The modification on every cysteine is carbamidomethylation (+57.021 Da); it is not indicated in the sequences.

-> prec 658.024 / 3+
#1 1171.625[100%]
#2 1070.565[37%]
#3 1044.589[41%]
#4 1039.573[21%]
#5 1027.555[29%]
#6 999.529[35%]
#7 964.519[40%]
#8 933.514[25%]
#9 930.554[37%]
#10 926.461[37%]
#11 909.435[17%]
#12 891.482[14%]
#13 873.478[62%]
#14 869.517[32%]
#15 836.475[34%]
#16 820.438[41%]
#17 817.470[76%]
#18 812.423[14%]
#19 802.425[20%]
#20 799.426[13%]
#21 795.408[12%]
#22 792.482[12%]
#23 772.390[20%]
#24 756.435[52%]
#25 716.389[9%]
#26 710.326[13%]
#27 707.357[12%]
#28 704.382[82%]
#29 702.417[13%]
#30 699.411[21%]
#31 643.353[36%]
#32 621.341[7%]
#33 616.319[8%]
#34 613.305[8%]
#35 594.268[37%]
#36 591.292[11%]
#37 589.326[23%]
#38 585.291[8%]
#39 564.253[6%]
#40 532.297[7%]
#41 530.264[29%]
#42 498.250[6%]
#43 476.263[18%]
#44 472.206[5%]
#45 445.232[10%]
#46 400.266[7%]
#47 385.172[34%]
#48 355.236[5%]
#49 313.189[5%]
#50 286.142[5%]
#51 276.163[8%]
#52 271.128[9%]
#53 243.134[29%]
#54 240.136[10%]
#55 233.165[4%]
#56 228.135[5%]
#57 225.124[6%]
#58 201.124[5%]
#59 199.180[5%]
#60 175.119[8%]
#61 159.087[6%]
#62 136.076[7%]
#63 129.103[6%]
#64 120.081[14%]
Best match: IDGVEALNNILLIGM(+15.99)TNR
Probability correct: 99%
PTMs: oxidation on M15 | Molecular formula: C84H146N24O28S | Calculated mass: 1971.0459 Da | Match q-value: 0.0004 | Source protein: Vesicle-fusing ATPase (BN1205_009910, B9PVD8) | Protein positions: 360-377 | Species: Toxoplasma gondii
Annotated peaks: y1 = 175.12; a2 = 201.12; b3 = 286.14; b6 = 585.29; y5 = 594.27; y6-64 = 643.35; y6 = 707.36; y7-64 = 756.44; y7-18 = 802.43; b8 = 812.42; y7 = 820.44; b9-17 = 909.44; b9 = 926.46; y8 = 933.51

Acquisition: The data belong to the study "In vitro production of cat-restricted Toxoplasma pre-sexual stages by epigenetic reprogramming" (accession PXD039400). Species listed for the study: Homo sapiens and Toxoplasma gondii RH. Sample conditions: strain: RH AP2XII-1 mAID / AP2XI-2 mAID; material: infected human foreskin fibroblast cells; genotype: AP2XII-1 and AP2XI-2 conditional double knockdown (auxin-inducible degron); treatment: indole-3-acetic acid (AP2 depletion); time: 48 h; medium: DMEM with 10% fetal bovine serum. The digesting enzyme was trypsin. Tandem mass spectra were obtained on Q Exactive HF.